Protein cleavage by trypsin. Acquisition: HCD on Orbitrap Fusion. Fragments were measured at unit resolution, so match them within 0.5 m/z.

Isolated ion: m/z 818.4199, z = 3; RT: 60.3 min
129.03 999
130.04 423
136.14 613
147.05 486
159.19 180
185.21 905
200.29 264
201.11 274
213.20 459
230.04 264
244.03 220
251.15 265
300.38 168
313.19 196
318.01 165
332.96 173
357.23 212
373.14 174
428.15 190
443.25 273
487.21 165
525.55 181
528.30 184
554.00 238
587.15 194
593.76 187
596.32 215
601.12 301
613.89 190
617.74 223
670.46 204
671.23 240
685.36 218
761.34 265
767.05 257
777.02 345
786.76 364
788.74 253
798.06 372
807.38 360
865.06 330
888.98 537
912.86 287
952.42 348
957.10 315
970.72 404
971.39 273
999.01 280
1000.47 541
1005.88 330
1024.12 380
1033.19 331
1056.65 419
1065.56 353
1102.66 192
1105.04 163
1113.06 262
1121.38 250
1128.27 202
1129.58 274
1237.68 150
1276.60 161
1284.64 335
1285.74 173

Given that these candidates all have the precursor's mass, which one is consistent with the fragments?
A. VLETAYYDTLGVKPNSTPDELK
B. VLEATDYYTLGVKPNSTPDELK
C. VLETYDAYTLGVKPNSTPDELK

A, namely VLETAYYDTLGVKPNSTPDELK. Series b and y, matched ions: 15 for A, 12 for B and 12 for C.

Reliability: 99%
Peak identities:
y1-H2O: 129.03
Imm-Y: 136.14
y1: 147.05
a2: 185.21
b2: 213.20
b4: 443.25
y4-NH3: 487.21
y5: 601.12
b11^2+: 613.89
y18^3+: 671.23
y6-NH3: 685.36
b14-H2O^2+: 767.05
y15^2+: 807.38
y16^2+: 888.98
y17^2+: 970.72
y9: 1000.47
y18^2+: 1005.88
b19-H2O^2+: 1024.12
b19^2+: 1033.19
y19^2+: 1056.65
y20^2+: 1121.38
y12: 1284.64
y12 iso1: 1285.74